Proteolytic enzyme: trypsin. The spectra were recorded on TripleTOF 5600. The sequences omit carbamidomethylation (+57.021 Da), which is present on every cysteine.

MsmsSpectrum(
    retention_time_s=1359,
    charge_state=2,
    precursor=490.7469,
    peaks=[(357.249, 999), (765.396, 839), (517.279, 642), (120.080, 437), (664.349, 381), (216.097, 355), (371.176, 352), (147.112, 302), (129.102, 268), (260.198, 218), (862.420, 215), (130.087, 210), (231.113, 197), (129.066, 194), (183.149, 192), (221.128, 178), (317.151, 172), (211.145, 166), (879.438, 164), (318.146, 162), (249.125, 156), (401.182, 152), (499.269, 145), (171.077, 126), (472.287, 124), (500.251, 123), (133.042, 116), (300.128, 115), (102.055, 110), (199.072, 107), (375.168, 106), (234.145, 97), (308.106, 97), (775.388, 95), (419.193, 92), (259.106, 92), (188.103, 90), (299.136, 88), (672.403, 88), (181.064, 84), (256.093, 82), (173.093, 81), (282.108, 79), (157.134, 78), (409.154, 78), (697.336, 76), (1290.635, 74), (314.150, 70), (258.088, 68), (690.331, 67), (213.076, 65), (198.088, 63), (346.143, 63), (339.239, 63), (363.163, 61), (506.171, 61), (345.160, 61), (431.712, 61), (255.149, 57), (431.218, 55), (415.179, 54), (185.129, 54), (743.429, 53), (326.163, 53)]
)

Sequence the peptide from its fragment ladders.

Precursor m/z 490.7469 at 2+ works out to 979.479 Da neutral mass.

From the C-terminus, the y series, with water plus one proton (19.018) as its origin:
y1 147.112: +128.094 = K
y2 260.198: +113.086 = L/I
y3 357.249: +97.051 = P
y4 517.279: +160.030 = C(+57.02)
y5 664.349: +147.070 = F
y6 765.396: +101.047 = T
y7 879.438: +114.042 = N
The gap from the last y ion to the whole peptide (MH+) is 101.05, which corresponds to T

The match is the peptide TNTFCPLK. Its calculated mass is 979.480 Da. The steps do not tell L from I, so the letters chosen there are not shown by the ladders.

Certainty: confident
What each peak is: 357.249 y3 | 765.396 y6 | 517.279 y4 | 120.080 Imm-F | 664.349 y5 | 216.097 b2 | 371.176 CPL internal | 147.112 y1 | 129.102 y1-18 | 260.198 y2 | 862.420 y7-17 | 130.087 y1-17 | 231.113 TF-18 internal | 183.149 PL-28 internal | 221.128 TF-28 internal | 211.145 PL internal | 879.438 y7 | 249.125 TF internal | 499.269 y4-18 | 500.251 y4-17 | 133.042 Imm-C(cam) | 199.072 b2-17 | 308.106 FC internal | 188.103 a2 | 299.136 b3-18 | 409.154 TFC internal | 258.088 CP internal | 198.088 b2-18 | 339.239 y3-18 | 363.163 NTF internal | 431.712 y7-17^2+ | 431.218 y7-18^2+